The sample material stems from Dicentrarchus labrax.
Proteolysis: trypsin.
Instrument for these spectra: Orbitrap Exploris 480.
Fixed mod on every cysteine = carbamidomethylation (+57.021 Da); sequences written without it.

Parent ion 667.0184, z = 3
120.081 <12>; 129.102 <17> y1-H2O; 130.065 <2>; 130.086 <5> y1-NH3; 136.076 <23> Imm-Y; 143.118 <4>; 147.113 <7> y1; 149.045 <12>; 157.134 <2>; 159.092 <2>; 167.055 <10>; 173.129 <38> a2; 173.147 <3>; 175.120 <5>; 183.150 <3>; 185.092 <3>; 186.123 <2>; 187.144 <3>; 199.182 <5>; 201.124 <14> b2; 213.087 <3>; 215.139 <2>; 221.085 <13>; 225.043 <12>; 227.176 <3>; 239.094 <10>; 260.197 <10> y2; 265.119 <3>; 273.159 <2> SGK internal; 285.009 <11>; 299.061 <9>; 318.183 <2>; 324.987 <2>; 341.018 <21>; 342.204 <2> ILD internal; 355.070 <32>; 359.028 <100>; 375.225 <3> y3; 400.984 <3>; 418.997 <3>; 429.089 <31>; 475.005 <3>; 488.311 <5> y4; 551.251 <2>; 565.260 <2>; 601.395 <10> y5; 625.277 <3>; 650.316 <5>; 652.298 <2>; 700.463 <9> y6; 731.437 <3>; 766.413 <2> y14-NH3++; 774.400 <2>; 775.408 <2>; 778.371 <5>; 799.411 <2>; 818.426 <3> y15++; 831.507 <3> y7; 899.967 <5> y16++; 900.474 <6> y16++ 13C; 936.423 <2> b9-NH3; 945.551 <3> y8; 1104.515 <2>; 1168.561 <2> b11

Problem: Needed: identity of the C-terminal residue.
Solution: Lysine (K)

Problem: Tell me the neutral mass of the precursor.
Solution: M = (m/z − 1.00728) × 3 = 1998.033 Da.

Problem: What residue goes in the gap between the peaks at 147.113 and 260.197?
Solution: The gap amounts to 113.084; the matching residue is leucine or isoleucine (L/I) at residue mass 113.084.

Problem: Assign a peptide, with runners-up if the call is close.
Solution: SLYSGKESTTNMVILDIK - firm, 99%